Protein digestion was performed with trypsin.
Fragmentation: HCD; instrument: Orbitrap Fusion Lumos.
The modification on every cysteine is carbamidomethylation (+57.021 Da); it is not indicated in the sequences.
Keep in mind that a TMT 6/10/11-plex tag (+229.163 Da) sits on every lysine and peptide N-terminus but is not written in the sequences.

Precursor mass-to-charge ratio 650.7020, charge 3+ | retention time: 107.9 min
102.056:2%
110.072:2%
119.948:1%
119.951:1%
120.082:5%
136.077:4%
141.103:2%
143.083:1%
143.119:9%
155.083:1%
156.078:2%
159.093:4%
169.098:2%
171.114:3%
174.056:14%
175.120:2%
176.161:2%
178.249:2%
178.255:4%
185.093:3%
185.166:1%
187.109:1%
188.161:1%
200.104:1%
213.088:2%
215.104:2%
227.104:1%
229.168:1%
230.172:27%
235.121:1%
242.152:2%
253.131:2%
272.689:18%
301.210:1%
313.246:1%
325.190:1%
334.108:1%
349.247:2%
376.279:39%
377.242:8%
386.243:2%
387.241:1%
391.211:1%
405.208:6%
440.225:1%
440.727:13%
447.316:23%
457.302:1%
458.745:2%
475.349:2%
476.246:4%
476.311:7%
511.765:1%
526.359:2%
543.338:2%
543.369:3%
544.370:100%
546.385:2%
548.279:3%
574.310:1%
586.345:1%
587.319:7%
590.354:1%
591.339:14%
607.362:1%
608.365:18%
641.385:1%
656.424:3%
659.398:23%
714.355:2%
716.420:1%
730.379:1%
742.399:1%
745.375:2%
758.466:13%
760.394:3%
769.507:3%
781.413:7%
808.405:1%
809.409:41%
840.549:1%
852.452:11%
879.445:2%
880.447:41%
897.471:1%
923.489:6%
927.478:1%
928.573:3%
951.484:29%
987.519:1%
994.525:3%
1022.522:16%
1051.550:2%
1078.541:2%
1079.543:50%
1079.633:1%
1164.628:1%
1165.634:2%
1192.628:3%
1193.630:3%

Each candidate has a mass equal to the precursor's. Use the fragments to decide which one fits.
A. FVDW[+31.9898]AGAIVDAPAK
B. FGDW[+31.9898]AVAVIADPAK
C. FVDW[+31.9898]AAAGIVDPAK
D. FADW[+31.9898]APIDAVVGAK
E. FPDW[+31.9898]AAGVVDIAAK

Option C. b and y ions matched in the spectrum: 9 for A, 6 for B, 16 for C, 3 for D and 3 for E.

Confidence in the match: 90%
Peak assignments: y3 (544.370), b8 (1079.543), b4 (809.409), b5 (880.447), y1 (376.279), b6 (951.484), tag ion (230.172), y4 (659.398), y2 (447.316), y3++ (272.689), b7 (1022.522), b3 (591.339), y5 (758.466), a5 (852.452), internal GI-CO (143.119), b1 (377.242), a4 (781.413), b2 (476.311), a6 (923.489), imm. F (120.082), imm. W (159.093), internal GI (171.114), b9 M+1 (1193.630), a7 (994.525), internal DP-CO (185.093), b9 (1192.628), y7 (928.573), internal AGI (242.152), internal PA-CO (141.103), a1 (349.247), y3-H2O (526.359), internal PA (169.098), a8 (1051.550), internal DP (213.088), internal VD (215.104), internal VD-CO (187.109), internal AAG (200.104), a9 (1164.628), y4-H2O (641.385), internal AA (143.083), internal DW[+31.9898] (334.108)